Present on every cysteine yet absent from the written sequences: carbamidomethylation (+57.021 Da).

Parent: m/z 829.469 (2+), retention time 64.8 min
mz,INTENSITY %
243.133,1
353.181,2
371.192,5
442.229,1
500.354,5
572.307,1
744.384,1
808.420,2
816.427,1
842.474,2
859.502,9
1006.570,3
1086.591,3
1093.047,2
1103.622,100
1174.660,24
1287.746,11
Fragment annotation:
- y4, 500.354
- y7 +PFD, 859.502
- y8 +F, 1006.570
- y9 +P, 1103.622
- y10 +A, 1174.660
- y11 +L, 1287.746
- b2 +IE, 243.133
- b3 +Q, 371.192
- y7-NH3, 842.474
- y9-NH3, 1086.591
- b3-H2O, 353.181
- internal EQLA, 442.229
- internal PFDLV, 572.307
Suggested sequence: IEQLAPFPFDLVLR
Conf.: near certain
PTMs: none; Formula: C80H124N18O20; Calculated mass: 1656.9239 Da; Cleavages seen: 7 of 13; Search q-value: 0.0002; Protein match: 2-oxoglutarate dehydrogenase, mitochondrial (PPAR00522_LOCUS21743, A0A7S0YTI5); Position in protein: 934-947; Stretches of unproven order: I1-E2, P8-D10, L11-R14

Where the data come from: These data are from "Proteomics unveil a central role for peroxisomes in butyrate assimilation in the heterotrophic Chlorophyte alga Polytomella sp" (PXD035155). In terms of species, the sample is from Polytomella sp. SAG 198.80. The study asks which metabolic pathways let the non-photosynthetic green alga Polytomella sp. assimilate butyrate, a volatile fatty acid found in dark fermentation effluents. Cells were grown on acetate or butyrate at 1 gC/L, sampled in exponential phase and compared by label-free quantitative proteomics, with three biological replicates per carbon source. Conditions of this sample: strain: SAG 198.80; material: cells; medium: HAP medium with acetate (1 gC/L); time: exponential growth phase. Digestion of the proteins employed trypsin. The peptides were measured on Q Exactive HF.